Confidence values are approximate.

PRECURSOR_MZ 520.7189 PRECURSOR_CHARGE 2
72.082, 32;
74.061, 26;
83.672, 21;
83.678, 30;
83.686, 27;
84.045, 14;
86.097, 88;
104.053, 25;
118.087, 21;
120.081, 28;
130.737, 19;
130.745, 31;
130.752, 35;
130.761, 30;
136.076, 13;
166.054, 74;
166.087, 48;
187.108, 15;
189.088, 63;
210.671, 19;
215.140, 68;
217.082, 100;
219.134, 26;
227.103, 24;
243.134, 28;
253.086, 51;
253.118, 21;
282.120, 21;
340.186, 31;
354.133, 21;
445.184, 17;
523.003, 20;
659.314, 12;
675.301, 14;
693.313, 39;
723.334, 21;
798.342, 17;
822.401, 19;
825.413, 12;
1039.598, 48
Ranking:
1. SEMPELTSM[+15.9949]	secure
Modifications: oxidation on M9 | Calculated monoisotopic mass: 1039.4202 Da | Explained intensity: 43% | Cleavages seen: 5 of 8 | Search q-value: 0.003 | Source protein: Myeloperoxidase (MPO, P05164) | Observed mass: 1039.423 Da
Identified fragments:
  74.061 imm. T
  84.045 imm. E-H2O
  86.097 imm. L/I
  104.053 imm. M
  166.054 y1
  189.088 a2
  217.082 b2
  253.086 y2
  340.186 internal PEL
  354.133 y3
  675.301 y6-H2O
  693.313 y6

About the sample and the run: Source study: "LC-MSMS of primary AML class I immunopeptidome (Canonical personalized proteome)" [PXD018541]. The origin of the sample is Homo sapiens. Experimental condition: material: xenograft tumor from NSG mouse; clinical group: acute myeloid leukemia; extract: MHC class I peptides. No protease digestion was performed before the peptides were measured. The instrument was Q Exactive HF.